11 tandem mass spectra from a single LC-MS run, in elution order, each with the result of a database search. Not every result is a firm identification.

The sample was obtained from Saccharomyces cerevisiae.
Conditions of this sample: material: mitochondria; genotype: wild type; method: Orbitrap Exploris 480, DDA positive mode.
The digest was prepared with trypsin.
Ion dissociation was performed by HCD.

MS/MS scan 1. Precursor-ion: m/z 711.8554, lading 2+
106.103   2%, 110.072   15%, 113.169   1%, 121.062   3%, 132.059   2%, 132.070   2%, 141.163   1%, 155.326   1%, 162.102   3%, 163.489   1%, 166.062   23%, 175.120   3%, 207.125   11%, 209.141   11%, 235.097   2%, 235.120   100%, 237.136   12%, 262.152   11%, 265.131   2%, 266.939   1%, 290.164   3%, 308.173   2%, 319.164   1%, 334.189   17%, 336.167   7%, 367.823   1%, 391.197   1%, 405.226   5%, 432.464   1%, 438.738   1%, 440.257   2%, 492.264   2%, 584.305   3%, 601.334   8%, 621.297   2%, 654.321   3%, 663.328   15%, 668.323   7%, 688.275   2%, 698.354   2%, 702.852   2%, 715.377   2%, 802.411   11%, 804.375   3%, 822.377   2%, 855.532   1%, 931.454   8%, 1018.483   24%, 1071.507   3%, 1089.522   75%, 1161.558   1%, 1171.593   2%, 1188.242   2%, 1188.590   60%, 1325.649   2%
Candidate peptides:
#1 PHVASESNPIESR (confidence 0.99)
Share of listed intensity explained: 85%; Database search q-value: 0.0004; Residues the ladder does not order: P9-I10
Labelled peaks: {"235.120": "b2", "1089.522": "y10", "1188.590": "y11", "1018.483": "y9", "334.189": "b3", "110.072": "Imm-H", "663.328": "y12(2+)", "237.136": "int. HV", "207.125": "a2", "802.411": "y7", "262.152": "y2", "209.141": "int. HV-CO", "601.334": "y5", "931.454": "y8", "405.226": "b4", "175.120": "y1", "584.305": "y5-NH3", "654.321": "y12-H2O(2+)", "804.375": "b8-H2O", "1071.507": "y10-H2O", "702.852": "precursor-H2O(2+)", "822.377": "b8", "698.354": "y6-NH3", "715.377": "y6", "1325.649": "y12", "492.264": "b5", "308.173": "int. HVA", "621.297": "b6", "1161.558": "b11", "391.197": "y3"}

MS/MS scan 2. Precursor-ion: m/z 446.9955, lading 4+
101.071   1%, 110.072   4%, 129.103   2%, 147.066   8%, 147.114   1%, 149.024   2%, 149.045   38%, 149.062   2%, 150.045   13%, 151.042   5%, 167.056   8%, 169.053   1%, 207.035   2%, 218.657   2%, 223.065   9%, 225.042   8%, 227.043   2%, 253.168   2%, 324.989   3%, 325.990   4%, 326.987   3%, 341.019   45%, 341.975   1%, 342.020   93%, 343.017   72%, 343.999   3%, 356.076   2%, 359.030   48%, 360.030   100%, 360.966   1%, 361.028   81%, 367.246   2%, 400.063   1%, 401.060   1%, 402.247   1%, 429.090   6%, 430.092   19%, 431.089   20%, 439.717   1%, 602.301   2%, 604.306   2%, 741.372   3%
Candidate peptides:
#1 IRPPTQLTHHSN(deam)NLR (confidence 0.75)
Labelled peaks: {"110.072": "Imm-H", "741.372": "y6", "367.246": "b3", "253.168": "b2-NH3", "604.306": "y5", "602.301": "y10-NH3(2+)", "402.247": "y3", "101.071": "Imm-Q", "439.717": "y7(2+)"}

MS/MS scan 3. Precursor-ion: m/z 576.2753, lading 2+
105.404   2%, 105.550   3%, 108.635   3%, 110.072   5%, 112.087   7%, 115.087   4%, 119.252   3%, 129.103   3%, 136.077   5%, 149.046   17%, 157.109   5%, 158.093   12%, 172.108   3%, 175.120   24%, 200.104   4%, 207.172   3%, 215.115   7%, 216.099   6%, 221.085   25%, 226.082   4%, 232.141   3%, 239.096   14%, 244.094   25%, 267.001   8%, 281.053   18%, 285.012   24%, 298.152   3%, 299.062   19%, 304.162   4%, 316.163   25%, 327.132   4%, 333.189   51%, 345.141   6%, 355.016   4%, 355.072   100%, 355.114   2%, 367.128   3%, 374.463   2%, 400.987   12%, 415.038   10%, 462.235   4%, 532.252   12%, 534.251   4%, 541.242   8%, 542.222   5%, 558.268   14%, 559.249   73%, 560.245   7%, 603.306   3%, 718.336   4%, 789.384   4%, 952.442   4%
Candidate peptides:
#1 AQYAN(deam)AIDER (confidence 0.65)
Labelled peaks: {"175.120": "y1", "158.093": "y1-NH3", "112.087": "Imm-R-NH3", "136.077": "Imm-Y", "157.109": "y1-H2O", "789.384": "y7", "304.162": "y2", "200.104": "b2", "718.336": "y6", "952.442": "y8", "603.306": "y5", "172.108": "a2"}

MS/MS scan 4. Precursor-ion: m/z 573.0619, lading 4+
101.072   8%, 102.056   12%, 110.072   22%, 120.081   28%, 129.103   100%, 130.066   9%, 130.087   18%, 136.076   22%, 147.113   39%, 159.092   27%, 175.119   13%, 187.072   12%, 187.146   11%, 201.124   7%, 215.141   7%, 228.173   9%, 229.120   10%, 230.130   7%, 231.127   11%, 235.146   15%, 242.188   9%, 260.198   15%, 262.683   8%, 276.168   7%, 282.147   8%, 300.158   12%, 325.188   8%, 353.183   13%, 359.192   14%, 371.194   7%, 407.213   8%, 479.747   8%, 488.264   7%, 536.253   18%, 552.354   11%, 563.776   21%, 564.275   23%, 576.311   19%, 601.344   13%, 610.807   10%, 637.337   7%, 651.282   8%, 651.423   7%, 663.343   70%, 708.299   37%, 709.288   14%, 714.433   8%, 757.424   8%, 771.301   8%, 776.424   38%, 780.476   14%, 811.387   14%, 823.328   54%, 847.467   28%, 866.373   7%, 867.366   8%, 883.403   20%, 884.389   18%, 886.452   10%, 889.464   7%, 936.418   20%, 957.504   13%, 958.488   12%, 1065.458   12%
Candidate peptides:
#1 DLFTSIVDDKHFVNDGILIK (confidence 0.75)
Labelled peaks: {"129.103": "y1-H2O", "147.113": "y1", "776.424": "b7", "120.081": "Imm-F", "564.275": "b5", "110.072": "Imm-H", "130.087": "y1-NH3", "260.198": "y2", "187.146": "y3(2+)", "229.120": "b2", "242.188": "y2-H2O", "201.124": "a2"}

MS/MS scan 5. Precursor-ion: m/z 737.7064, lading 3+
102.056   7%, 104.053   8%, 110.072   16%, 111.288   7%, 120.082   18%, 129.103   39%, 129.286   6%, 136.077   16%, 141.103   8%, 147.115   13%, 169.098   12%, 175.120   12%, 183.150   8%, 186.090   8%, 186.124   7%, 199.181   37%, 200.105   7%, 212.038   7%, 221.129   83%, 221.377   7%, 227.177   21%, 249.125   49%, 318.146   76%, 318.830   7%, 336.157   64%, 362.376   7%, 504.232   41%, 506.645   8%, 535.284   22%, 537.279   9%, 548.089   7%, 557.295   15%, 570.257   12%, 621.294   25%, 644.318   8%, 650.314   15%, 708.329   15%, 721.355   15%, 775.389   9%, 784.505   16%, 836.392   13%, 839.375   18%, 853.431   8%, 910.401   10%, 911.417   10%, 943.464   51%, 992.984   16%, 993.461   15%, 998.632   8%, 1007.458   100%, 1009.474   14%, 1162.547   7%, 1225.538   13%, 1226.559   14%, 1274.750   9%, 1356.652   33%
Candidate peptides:
#1 ILANEEGKPFYLDAN(deam)SATTR (confidence 0.90)
Share of listed intensity explained: 20%; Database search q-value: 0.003; Residues the ladder does not order: A3-K8, P9-D13, S16-T19
Labelled peaks: {"199.181": "a2", "1356.652": "y12", "621.294": "y11-H2O(2+)", "535.284": "y5", "227.177": "b2", "120.082": "Imm-F", "136.077": "Imm-Y", "721.355": "y7", "650.314": "y6", "175.120": "y1", "102.056": "Imm-E"}

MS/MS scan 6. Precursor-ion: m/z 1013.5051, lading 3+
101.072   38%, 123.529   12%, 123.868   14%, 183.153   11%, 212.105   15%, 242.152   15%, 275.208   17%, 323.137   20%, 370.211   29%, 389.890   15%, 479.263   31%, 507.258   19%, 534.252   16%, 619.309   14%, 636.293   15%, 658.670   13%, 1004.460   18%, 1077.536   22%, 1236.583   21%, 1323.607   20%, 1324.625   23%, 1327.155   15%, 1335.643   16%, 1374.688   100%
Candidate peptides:
#1 QLQPNLNFSVSSANTLSSDNTTVDNDKK isolated at M+1 (confidence 0.55)
Labelled peaks: {"101.072": "a1", "370.211": "b3", "1236.583": "y11", "1323.607": "y12", "275.208": "y2", "242.152": "b2", "619.309": "y5"}

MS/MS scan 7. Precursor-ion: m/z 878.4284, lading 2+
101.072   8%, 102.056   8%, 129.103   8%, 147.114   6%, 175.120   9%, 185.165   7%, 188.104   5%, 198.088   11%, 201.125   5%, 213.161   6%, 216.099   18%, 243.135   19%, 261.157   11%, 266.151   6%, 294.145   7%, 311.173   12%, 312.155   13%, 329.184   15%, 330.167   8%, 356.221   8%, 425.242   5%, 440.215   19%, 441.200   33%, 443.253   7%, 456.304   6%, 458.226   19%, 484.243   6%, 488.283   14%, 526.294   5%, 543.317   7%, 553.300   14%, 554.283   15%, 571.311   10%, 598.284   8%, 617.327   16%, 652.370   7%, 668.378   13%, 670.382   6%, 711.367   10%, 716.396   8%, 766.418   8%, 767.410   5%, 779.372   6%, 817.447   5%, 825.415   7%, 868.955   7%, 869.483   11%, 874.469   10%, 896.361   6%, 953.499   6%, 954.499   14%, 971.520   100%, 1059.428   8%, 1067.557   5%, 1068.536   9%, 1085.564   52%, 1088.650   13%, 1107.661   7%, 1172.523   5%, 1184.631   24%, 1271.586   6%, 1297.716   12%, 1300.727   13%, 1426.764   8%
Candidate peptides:
#1 LGSQVVLYGN(deam)DFDEAK (confidence 0.75)
Labelled peaks: {"329.184": "y3-H2O", "101.072": "Imm-Q", "330.167": "y3-NH3", "129.103": "y1-H2O", "1059.428": "y9", "102.056": "Imm-E", "896.361": "y8", "1271.586": "y11", "147.114": "y1", "201.125": "y2-NH3", "1172.523": "y10"}

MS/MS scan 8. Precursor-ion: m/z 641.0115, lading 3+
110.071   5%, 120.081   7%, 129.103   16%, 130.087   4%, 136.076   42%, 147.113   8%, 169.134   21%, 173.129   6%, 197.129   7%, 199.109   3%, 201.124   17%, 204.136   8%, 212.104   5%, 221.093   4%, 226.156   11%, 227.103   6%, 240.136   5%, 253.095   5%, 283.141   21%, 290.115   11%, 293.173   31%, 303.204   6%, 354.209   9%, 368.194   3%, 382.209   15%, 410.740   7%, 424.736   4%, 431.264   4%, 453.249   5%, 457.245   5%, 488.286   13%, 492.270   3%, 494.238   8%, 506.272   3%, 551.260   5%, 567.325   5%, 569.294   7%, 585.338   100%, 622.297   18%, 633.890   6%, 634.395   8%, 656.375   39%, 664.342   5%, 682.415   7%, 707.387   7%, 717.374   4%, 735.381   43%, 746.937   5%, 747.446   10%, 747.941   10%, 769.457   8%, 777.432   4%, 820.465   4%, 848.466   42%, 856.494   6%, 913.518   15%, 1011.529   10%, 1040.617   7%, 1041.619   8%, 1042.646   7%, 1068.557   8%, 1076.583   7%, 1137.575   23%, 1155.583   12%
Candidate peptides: none found

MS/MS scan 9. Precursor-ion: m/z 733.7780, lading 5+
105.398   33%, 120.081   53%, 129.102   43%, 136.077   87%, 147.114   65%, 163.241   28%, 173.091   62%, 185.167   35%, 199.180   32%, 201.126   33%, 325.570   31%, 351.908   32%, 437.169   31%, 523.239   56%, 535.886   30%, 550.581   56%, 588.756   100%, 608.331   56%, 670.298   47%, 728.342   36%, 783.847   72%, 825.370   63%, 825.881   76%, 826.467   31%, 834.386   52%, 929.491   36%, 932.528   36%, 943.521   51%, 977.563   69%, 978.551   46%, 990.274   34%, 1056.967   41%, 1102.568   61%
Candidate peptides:
#1 DTHADRLN(deam)DHYLNTLQSDLLLINYSHNAAVVK (confidence 0.50)
Labelled peaks: {"588.756": "b10(2+)", "136.077": "Imm-Y", "825.881": "b14-NH3(2+)", "783.847": "b13(2+)", "147.114": "y1", "825.370": "b14-H2O(2+)", "1102.568": "y10", "608.331": "y11(2+)", "834.386": "b14(2+)", "670.298": "b11(2+)", "129.102": "y1-H2O", "826.467": "y15-H2O(2+)"}

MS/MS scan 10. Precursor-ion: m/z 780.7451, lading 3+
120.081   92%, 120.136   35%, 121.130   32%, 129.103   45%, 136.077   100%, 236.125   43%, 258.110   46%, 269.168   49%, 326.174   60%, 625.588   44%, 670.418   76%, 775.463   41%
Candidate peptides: unidentified

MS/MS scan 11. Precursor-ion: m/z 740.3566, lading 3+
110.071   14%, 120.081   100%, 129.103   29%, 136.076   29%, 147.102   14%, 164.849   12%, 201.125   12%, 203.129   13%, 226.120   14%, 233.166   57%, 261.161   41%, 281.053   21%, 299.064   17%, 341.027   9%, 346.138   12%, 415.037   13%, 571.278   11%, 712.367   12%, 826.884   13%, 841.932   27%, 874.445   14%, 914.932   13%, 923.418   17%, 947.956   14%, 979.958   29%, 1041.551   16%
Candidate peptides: none found